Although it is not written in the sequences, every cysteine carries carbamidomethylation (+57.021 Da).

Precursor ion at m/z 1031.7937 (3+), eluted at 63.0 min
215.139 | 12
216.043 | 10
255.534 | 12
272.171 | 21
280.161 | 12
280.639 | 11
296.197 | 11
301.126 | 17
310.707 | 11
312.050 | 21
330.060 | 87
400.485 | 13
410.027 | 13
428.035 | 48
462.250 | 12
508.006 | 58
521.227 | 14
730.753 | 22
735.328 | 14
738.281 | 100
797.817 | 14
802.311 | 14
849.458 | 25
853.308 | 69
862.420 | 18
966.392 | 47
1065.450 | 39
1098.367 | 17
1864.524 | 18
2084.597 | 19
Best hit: TSAVNWCPNDQTVLANEQVIDGCCWR
Estimated probability: 60%
Other candidates: n/a
Measured neutral mass: 3092.359 Da
Annotated peaks:
521.227  y3
738.281  y5
802.311  b7-NH3
853.308  y6
966.392  y7
1065.450  y8

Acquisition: Enzymatic digestion was performed using trypsin.